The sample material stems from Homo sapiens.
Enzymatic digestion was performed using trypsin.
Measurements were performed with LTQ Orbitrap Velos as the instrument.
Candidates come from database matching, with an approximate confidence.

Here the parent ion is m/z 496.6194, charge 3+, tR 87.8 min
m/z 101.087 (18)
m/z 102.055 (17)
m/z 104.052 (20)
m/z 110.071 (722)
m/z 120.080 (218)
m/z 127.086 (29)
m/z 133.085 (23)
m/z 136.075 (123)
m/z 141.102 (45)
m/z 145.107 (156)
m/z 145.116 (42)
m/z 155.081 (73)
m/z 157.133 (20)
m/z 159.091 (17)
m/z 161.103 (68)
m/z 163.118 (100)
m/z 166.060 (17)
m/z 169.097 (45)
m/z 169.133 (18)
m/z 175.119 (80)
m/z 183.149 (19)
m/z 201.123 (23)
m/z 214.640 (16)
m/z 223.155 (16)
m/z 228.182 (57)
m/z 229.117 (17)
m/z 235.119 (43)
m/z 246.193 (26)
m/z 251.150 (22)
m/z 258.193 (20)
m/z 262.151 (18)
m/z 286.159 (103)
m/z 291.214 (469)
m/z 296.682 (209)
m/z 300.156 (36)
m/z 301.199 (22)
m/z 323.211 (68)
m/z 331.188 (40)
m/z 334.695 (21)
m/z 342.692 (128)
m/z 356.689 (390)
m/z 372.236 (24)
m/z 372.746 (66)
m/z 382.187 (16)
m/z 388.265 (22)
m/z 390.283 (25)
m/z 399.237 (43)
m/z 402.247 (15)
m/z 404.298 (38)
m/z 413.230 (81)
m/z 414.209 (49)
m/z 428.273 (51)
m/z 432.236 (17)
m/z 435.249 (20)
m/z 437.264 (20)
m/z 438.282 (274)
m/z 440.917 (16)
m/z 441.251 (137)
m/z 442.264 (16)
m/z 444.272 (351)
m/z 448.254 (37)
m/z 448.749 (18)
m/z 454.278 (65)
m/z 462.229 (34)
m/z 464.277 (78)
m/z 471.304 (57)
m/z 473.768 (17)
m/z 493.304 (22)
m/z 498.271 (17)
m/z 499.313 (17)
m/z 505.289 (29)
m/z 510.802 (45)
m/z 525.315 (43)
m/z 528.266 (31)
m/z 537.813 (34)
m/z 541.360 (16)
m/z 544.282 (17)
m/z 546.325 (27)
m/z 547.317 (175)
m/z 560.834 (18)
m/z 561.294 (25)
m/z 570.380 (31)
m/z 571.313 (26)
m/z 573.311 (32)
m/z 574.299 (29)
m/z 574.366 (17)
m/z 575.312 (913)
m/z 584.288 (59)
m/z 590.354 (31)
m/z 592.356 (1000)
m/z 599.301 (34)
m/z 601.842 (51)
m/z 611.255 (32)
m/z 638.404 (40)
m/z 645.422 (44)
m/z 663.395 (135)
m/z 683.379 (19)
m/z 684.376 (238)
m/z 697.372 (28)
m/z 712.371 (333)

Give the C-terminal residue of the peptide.
Residue: lysine (K).

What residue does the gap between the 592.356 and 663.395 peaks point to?
A gap of 71.039 fits alanine (A), residue mass 71.037.

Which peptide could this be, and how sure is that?
[iTRAQ4plex]-WLMHLAPGFK[iTRAQ4plex] (prob. 99%)

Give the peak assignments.
y_1	291.21
y_2	438.28
y_4	592.36
y_4²⁺	296.68
y_5	663.40
b_1	331.19
b_2	444.27
b_3	575.31
b_4	712.37
b_4²⁺	356.69
b_5²⁺	413.23
b_6²⁺	448.75
a_3	547.32
a_4	684.38
PG-CO internal	127.09
AP-CO internal	141.10
PG internal	155.08
AP internal	169.10
HL-CO internal	223.16
HL internal	251.15
LMH internal	382.19
immonium M	104.05
immonium H	110.07
immonium F	120.08
immonium W	159.09
intact tag	145.11

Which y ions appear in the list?
y1, y2, y4 and y5.

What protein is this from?
UPF0696 protein C11orf68 (C11orf68, Q9H3H3), residues 170 to 179.

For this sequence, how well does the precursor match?
Computed m/z 496.6194, giving +0.1 ppm error.

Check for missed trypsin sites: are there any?
None were missed.